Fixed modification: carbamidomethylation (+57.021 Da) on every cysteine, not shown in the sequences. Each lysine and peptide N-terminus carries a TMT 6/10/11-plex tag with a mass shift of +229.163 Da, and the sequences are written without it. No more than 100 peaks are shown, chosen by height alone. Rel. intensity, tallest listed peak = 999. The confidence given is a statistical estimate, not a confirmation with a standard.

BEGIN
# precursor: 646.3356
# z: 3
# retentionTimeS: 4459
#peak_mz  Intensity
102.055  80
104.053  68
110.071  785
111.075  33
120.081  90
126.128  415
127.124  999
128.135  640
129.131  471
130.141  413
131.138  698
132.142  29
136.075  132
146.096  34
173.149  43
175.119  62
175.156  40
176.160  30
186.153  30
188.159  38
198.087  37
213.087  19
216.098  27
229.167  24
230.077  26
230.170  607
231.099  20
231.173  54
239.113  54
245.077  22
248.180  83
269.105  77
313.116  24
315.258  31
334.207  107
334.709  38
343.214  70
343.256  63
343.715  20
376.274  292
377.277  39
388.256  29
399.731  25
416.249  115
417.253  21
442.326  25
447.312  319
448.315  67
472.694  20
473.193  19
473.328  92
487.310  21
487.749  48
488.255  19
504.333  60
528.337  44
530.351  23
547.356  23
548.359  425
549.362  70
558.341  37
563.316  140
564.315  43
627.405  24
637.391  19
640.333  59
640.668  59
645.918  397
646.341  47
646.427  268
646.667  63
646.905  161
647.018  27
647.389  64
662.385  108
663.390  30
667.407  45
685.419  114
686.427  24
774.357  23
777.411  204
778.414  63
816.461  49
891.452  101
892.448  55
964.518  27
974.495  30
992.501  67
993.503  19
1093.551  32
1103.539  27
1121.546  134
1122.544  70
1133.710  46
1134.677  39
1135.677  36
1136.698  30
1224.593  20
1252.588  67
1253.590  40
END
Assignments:
- 102.055: E immonium
- 104.053: M immonium
- 110.071: H immonium
- 111.075: H immonium M+1
- 120.081: F immonium
- 126.128: tag reporter
- 127.124: tag reporter
- 128.135: tag reporter
- 129.131: tag reporter
- 130.141: tag reporter
- 131.138: tag reporter
- 132.142: tag reporter M+1
- 198.087: internal-NT-H2O
- 213.087: internal-TE-H2O
- 216.098: internal-NT
- 230.077: internal-DN
- 230.170: tag ion
- 231.099: internal-TE
- 231.173: tag ion M+1
- 239.113: internal-HT
- 269.105: internal-MH
- 334.207: y4-H2O++
- 334.709: y4-H2O++ M+1
- 343.214: y4++
- 343.715: y4++ M+1
- 376.274: y1+
- 377.277: y1+ M+1
- 388.256: a1+
- 399.731: y5-H2O++
- 416.249: b1+
- 417.253: b1+ M+1
- 447.312: y2+
- 448.315: y2+ M+1
- 530.351: y3-H2O+
- 548.359: y3+
- 549.362: y3+ M+1
- 563.316: b2+
- 564.315: b2+ M+1
- 640.333: precursor-H2O+++
- 640.668: precursor-H2O+++ M+1
- 646.341: precursor+++
- 662.385: b3+
- 663.390: b3+ M+1
- 667.407: y4-H2O+
- 685.419: y4+
- 686.427: y4+ M+1
- 777.411: b4+
- 778.414: b4+ M+1
- 816.461: y5+
- 891.452: b5+
- 892.448: b5+ M+1
- 974.495: b6-H2O+
- 992.501: b6+
- 993.503: b6+ M+1
- 1093.551: a7+
- 1103.539: b7-H2O+
- 1121.546: b7+
- 1122.544: b7+ M+1
- 1224.593: a8+
- 1252.588: b8+
- 1253.590: b8+ M+1
Top candidate: WFVDNTEMHTAK
Conf.: 99%
PTMs: only the fixed ones | Calculated monoisotopic mass: 1935.9919 Da | Intensity explained: 80% | Cleavages seen: 11 of 11 | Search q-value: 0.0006 | Observed mass: 1935.985 Da | Cleavage: one end was not made by the enzyme

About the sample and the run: Sampled organism(s): Felis catus. The study looks for serum protein biomarkers of feline primary cardiomyopathy with congestive heart failure. Serum from cats with cardiomyopathy and congestive heart failure, cats with asymptomatic cardiomyopathy and healthy cats was compared by TMT-based quantitative proteomics. Each run is a TMT sixplex pool of five samples plus a pooled internal standard. Sample details: material: serum. Enzyme used for proteolysis: trypsin. Measurements were performed with Q Exactive as the instrument.